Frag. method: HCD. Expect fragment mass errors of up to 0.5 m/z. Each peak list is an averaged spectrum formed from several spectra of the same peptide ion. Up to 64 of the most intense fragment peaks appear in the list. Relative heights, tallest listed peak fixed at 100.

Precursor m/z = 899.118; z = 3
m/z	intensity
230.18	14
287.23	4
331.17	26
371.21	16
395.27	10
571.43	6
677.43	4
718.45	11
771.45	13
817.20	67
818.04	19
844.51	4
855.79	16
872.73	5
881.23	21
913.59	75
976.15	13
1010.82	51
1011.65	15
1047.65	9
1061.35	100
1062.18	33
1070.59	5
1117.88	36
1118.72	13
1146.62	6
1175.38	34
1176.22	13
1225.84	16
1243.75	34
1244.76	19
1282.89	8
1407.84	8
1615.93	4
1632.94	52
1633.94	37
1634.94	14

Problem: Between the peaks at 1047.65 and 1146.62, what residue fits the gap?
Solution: The interval measures 98.97 and matches valine (V), residue mass 99.07.

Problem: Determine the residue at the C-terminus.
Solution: K, lysine.

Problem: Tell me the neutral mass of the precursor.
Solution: It is 2694.332 Da, since (m/z − 1.00728) × 3 gives that value.

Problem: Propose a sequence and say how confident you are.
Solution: MNTDITASTKPEYPVVDRNPAFTK
Probability: 99%

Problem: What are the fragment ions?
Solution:
mz,ion
230.18,y2-H2O
395.27,y3
677.43,y6
817.20,y14^2
844.51,b23-H2O^3
855.79,y23^3
881.23,y15^2
1010.82,y18^2
1047.65,y9
1061.35,y19^2
1117.88,y20^2
1146.62,y10
1175.38,y21^2
1225.84,y22^2
1243.75,y11
1244.76,y11 M+1
1282.89,y23^2
1615.93,y14-NH3
1632.94,y14
1633.94,y14 M+1